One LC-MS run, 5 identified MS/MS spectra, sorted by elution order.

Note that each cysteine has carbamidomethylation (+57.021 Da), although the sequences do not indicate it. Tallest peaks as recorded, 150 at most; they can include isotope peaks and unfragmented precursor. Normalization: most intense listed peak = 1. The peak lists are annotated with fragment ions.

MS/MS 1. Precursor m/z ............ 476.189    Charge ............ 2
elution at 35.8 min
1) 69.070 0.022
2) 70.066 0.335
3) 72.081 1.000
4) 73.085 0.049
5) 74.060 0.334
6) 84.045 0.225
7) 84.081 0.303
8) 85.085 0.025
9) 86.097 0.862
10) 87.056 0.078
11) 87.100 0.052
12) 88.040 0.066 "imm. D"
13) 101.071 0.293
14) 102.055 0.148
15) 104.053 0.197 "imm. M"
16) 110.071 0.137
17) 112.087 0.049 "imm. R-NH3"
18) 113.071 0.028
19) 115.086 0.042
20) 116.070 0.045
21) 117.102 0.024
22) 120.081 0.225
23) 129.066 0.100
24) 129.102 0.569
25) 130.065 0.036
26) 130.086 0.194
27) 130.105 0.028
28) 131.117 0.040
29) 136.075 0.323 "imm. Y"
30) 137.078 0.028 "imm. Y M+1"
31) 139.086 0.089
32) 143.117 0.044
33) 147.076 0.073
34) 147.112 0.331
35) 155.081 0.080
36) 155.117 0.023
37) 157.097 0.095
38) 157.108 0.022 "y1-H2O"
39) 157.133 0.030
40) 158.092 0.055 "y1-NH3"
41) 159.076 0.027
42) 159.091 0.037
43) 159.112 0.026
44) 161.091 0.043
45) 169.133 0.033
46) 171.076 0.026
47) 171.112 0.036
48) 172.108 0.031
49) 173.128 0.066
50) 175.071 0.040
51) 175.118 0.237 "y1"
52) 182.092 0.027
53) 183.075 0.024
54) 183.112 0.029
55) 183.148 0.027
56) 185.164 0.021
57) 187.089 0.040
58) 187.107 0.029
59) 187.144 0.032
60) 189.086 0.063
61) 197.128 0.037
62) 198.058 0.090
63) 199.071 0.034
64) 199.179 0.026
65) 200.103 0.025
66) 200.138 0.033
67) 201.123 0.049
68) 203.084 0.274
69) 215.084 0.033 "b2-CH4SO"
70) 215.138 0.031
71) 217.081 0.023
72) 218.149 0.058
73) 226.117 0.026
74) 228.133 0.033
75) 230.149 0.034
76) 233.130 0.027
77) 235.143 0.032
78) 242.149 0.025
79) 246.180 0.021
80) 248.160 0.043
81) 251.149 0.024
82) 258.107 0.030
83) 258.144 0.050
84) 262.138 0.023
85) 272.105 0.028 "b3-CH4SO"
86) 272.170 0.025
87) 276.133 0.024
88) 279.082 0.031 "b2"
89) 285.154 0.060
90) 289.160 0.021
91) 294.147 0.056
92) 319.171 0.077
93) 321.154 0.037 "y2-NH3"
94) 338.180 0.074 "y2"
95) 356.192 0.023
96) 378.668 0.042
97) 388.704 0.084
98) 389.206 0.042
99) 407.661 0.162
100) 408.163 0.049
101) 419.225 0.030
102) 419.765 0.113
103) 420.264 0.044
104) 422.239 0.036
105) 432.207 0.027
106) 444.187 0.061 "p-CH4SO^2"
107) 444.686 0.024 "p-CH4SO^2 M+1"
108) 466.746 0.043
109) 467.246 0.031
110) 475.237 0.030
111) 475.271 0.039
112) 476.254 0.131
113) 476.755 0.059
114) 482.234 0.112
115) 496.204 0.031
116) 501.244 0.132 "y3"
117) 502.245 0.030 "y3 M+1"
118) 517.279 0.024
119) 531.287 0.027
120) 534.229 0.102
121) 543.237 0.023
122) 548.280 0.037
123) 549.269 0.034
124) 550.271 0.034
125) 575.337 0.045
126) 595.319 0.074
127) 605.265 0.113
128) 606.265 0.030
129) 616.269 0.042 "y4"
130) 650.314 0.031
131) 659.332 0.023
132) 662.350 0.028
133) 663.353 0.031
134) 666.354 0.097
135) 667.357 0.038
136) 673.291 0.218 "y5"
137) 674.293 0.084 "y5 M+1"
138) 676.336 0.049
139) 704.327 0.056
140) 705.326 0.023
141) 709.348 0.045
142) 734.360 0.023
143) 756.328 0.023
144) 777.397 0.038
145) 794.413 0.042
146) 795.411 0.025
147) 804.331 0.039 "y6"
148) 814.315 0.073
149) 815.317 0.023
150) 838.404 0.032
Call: M(+15.99)MGDYYR
Estimated confidence: highly likely, 85%
Also possible: none of these (less likely, 15%)

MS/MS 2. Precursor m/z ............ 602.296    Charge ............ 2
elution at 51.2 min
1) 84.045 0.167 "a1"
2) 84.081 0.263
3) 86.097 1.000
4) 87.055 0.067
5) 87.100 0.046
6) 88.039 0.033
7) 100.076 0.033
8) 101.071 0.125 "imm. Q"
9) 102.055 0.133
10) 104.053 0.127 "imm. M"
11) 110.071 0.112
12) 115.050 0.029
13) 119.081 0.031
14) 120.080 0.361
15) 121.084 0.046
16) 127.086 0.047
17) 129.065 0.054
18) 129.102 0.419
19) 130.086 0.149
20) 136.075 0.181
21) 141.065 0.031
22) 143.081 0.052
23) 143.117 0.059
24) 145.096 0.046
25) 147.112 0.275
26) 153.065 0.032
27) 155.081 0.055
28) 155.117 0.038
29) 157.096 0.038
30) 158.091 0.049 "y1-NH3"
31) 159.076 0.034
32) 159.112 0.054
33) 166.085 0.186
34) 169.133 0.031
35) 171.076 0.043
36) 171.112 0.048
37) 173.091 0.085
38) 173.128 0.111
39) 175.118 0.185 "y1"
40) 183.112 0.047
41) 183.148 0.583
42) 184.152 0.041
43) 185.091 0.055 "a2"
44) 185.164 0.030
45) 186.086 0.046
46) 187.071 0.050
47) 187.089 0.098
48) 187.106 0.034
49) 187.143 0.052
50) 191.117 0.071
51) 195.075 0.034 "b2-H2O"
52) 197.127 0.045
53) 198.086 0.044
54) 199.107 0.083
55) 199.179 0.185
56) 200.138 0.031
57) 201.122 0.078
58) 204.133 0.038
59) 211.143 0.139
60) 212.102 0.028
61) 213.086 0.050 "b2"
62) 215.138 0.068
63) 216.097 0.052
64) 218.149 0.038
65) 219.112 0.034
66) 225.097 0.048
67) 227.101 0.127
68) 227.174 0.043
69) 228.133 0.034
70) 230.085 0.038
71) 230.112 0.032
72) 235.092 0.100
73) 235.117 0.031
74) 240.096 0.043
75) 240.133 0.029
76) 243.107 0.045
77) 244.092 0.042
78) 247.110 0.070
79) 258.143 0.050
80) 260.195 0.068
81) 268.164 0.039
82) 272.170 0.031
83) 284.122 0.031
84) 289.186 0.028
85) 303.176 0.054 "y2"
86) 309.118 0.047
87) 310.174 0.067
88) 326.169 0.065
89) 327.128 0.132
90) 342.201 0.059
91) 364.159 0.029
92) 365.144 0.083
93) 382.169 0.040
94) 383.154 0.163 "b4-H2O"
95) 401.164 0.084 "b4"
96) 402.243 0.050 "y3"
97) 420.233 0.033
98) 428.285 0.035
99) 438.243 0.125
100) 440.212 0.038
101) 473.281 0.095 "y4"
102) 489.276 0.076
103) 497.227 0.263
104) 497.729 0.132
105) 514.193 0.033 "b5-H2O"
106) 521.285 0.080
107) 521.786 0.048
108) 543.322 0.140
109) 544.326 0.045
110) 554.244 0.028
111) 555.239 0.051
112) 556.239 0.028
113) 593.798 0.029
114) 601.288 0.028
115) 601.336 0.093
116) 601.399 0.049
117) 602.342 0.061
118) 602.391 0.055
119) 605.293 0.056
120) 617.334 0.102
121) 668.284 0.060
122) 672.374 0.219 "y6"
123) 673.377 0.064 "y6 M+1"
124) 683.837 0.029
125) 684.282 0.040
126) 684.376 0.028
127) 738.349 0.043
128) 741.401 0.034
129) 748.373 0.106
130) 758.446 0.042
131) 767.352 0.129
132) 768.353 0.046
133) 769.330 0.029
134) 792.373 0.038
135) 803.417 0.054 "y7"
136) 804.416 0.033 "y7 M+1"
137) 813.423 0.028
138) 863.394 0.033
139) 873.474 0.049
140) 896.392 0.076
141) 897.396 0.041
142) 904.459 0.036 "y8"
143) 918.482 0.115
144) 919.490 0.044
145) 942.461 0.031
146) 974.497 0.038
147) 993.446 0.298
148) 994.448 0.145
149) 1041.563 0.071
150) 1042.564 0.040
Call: (-17.03)-QTSTMAQAVQR
Estimated confidence: highly likely, 90%
Another precursor seems to contribute: PLPEVNDEYK (2+), giving y1 147.112, b2 211.143, y2 310.174, y4 554.244, y5 668.284, y6 767.352, y7 896.392, y8 993.446

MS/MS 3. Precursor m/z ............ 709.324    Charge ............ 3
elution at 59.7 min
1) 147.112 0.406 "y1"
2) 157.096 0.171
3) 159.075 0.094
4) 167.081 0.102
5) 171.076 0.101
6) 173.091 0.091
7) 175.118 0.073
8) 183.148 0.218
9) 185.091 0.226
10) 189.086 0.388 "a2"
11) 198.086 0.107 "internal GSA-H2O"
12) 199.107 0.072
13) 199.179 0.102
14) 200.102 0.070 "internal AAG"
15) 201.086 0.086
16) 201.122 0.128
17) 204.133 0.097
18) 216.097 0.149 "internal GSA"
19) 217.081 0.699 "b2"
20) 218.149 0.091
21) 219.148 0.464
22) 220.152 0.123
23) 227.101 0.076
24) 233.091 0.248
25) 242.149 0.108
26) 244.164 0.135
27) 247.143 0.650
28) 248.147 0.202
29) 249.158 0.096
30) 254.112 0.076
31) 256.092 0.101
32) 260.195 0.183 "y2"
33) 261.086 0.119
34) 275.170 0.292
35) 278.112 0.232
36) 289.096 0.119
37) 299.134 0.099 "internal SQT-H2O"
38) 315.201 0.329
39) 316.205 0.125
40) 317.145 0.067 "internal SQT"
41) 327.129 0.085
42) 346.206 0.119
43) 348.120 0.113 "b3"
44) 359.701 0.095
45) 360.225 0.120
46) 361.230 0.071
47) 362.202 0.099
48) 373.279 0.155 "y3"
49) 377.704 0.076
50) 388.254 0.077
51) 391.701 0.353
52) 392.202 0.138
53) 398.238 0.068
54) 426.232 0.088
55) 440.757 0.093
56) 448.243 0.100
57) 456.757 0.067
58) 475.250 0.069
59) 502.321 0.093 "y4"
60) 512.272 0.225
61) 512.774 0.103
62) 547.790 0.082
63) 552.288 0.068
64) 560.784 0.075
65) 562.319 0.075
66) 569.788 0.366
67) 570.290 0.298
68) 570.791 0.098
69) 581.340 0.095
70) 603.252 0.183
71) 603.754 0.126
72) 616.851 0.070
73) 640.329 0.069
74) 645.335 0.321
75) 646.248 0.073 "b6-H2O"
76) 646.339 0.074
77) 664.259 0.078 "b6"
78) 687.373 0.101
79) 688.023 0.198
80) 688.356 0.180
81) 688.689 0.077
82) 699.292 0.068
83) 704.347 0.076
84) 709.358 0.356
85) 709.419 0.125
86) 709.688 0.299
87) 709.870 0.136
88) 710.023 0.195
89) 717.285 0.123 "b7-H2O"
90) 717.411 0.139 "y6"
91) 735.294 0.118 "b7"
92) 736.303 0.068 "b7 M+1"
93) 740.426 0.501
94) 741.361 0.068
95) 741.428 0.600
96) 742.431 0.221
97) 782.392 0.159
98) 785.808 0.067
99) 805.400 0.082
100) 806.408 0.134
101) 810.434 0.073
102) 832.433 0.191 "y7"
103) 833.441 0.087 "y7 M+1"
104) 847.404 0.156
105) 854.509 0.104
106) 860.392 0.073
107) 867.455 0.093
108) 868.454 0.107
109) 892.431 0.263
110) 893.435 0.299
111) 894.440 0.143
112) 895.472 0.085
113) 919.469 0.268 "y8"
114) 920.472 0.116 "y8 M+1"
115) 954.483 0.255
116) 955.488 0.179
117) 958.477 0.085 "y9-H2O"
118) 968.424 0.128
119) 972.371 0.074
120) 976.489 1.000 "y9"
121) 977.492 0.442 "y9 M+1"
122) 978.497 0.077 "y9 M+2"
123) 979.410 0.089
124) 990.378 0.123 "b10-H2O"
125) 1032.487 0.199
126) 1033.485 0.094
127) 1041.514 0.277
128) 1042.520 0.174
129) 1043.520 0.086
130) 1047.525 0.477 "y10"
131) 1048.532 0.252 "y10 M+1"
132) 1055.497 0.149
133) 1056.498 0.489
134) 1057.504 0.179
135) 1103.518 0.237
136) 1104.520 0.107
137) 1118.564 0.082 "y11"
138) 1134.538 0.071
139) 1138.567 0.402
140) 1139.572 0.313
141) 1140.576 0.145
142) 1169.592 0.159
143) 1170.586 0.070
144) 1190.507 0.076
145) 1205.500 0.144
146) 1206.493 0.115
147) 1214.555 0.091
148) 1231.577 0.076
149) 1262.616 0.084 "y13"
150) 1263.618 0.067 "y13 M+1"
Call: SEMSQTAEGSAAGSDNTELLK
Estimated confidence: almost certain, 99%
Another precursor seems to contribute: VFIYSSGSVEAQK (2+), giving b2 247.143, y2 275.170, y3 346.206, b3 360.225, y4 475.250, y8 805.400, y9 892.431, y10 1055.497

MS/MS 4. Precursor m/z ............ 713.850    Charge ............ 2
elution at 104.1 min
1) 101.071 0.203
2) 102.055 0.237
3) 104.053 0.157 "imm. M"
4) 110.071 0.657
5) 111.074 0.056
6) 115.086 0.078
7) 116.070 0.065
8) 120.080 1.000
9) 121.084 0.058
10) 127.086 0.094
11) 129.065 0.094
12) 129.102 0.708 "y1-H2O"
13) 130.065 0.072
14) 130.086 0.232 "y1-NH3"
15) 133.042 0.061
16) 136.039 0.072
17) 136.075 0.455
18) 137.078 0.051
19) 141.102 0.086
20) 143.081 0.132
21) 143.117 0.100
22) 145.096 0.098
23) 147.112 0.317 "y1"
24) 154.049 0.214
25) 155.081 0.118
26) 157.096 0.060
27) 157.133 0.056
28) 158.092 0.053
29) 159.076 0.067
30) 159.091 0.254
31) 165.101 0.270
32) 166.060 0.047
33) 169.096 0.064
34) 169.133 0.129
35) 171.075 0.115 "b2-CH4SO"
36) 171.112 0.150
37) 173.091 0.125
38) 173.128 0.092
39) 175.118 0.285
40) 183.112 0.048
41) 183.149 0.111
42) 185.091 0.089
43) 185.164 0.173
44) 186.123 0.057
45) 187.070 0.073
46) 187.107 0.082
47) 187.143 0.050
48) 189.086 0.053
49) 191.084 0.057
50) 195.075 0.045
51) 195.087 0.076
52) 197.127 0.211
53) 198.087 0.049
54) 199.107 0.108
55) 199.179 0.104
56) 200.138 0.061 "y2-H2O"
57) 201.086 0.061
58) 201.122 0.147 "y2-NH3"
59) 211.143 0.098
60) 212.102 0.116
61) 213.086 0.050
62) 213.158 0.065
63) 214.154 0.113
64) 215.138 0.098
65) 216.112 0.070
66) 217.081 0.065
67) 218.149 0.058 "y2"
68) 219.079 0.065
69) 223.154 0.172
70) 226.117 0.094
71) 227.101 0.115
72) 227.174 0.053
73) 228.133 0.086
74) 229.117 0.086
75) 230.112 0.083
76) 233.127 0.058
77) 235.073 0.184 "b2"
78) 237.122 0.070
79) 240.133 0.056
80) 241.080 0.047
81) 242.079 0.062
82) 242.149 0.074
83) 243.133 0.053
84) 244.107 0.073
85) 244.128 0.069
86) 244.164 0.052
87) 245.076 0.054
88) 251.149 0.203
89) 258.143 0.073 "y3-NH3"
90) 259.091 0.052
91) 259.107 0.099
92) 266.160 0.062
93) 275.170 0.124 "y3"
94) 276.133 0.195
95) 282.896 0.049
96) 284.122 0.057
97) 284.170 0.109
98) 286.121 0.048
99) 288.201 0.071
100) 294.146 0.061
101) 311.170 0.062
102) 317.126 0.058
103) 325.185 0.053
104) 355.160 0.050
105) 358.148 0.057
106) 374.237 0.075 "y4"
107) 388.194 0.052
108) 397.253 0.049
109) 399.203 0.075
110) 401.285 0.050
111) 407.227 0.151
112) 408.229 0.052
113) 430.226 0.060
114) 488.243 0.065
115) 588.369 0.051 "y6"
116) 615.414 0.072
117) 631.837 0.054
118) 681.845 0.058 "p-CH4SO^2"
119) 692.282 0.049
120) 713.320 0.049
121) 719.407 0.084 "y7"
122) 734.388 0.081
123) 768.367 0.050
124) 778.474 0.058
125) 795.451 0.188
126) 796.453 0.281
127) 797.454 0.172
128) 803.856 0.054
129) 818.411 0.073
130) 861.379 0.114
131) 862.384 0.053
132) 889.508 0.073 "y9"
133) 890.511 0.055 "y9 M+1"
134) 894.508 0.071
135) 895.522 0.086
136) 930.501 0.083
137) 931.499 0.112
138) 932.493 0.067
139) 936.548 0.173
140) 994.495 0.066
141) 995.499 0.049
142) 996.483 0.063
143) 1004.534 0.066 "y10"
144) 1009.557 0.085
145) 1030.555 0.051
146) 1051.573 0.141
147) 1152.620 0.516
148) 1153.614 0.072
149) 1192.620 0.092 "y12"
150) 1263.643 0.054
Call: SM(+15.99)STDGLMTLVGAK
Estimated confidence: highly likely, 90%
Another precursor seems to contribute: FQTDGTYTLIIR (2+), giving y1 175.118, b2 276.133, y2 288.201, y3 401.285, y5 615.414, y6 778.474, y8 936.548, y9 1051.573, y10 1152.620

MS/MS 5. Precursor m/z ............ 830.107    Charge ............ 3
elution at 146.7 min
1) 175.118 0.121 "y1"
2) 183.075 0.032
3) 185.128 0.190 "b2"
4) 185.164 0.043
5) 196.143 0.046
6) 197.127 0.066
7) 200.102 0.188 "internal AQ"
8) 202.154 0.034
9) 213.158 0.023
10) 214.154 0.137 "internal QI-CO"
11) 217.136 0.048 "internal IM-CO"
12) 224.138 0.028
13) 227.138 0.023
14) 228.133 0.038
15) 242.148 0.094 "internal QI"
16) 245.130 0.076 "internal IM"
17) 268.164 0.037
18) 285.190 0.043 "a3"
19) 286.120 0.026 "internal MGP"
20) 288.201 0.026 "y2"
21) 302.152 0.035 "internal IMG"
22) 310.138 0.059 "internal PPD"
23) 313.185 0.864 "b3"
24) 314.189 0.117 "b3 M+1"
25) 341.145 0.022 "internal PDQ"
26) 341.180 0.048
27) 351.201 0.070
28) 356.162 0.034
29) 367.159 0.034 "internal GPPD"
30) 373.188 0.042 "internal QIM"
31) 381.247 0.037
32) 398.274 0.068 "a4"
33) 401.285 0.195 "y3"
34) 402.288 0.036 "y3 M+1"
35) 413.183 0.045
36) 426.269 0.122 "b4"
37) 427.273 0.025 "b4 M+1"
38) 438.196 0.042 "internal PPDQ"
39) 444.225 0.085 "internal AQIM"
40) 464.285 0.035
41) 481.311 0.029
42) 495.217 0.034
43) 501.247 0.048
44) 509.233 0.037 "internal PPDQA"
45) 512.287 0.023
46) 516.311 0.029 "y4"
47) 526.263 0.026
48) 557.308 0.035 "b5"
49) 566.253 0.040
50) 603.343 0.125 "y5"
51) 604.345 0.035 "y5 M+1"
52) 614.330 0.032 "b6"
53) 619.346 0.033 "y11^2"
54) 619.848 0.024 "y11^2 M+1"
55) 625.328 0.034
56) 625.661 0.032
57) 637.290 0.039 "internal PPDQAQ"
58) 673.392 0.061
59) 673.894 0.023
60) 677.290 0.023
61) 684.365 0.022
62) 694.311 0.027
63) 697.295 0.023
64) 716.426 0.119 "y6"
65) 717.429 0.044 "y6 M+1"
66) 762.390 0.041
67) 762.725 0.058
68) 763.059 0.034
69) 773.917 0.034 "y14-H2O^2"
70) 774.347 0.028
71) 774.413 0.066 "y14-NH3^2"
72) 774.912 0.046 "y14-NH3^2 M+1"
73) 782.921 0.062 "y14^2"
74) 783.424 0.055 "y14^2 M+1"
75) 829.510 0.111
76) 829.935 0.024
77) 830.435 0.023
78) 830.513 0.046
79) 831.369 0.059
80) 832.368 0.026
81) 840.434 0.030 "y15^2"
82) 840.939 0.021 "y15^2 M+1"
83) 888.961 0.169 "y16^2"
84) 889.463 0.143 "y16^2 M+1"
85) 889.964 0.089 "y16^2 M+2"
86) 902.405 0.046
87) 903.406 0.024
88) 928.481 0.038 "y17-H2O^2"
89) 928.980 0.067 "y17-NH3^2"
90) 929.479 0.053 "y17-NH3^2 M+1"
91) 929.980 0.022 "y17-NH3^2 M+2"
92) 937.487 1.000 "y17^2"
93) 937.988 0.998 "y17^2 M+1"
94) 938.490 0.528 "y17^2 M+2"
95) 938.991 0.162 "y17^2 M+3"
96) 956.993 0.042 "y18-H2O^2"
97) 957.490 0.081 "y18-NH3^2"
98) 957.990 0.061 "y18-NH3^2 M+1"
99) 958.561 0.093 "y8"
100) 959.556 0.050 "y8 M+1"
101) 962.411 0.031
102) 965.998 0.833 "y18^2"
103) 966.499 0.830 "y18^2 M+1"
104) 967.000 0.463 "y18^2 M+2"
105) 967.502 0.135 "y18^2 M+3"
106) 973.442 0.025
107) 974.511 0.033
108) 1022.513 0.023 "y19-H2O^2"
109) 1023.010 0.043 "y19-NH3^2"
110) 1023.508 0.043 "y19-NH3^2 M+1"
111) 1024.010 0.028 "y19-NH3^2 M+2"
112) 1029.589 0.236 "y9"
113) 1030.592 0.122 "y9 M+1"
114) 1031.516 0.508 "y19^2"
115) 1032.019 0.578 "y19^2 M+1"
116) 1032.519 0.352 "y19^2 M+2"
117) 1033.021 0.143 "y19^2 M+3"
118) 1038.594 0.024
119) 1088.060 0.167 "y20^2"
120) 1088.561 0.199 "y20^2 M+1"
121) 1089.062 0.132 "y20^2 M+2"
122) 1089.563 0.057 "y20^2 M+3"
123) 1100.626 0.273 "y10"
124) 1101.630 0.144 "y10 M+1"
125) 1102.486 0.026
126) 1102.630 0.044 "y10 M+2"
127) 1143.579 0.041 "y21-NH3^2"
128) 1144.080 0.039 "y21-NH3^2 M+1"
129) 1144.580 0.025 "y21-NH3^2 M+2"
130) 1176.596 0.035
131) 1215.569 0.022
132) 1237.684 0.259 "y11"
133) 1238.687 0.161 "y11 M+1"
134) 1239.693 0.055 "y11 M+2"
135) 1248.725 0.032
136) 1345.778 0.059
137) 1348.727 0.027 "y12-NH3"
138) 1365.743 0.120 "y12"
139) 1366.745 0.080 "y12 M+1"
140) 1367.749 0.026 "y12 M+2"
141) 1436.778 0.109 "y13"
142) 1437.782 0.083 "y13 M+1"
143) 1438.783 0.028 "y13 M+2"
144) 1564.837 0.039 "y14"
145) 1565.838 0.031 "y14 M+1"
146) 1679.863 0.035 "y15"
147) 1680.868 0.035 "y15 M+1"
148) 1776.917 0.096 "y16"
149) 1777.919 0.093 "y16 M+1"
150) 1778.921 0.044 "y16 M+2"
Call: IAQIMGPPDQAQHAAEIISDLLR picked at isotope +1
Estimated confidence: highly likely, 90%

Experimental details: Derived from Sparus aurata. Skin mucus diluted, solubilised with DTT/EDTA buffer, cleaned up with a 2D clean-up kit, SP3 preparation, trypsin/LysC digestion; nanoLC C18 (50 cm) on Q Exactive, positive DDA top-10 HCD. Recorded for this sample: material: skin mucus; treatment: hypoxia. Digestion enzyme: trypsin. The instrument used was Q Exactive.